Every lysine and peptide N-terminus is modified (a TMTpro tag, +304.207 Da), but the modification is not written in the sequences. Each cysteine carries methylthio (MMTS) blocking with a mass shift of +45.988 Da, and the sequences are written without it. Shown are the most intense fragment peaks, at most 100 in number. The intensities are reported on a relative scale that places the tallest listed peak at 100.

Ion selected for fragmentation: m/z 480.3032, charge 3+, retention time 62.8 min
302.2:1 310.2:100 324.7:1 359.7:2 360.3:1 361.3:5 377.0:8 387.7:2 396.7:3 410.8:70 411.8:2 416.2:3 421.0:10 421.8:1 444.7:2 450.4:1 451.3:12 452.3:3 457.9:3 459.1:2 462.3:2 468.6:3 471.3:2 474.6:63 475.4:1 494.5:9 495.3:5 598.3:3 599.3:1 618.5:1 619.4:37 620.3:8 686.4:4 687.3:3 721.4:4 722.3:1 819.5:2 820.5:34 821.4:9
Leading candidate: VM(+15.99)GLVPAK (confident)
Precursor error: +0.2 ppm
Bonds covered: 4 of 7
Source protein: Fatty acid synthase (FASN, P49327)
Protein's organism: Homo sapiens
Neutral mass: 1437.888 Da
Order not shown by the fragments: V1-G3, P6-A7
Ion assignments: y3^2+ 310.2, b5^2+ 410.8, precursor-H2O^3+ 474.6, y3 619.4, b5 820.5, y1 451.3, b5 isotope 821.4, y3 isotope 620.3, b4^2+ 361.3, b4 721.4, y1 isotope 452.3, y5^2+ 416.2, y4^2+ 359.7, b4 isotope 722.3

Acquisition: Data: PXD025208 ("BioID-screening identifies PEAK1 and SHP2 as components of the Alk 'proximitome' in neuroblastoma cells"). This one is from Homo sapiens. Experimental condition: strain: neuroblastoma cell line expressing inducible ALK-BirA*; material: cells; extract: streptavidin pull-down of biotinylated proteins. Digestion: trypsin. Which instrument and fragmentation? Orbitrap Fusion Lumos and CID. MS2 resolution: low (0.5 m/z tolerance).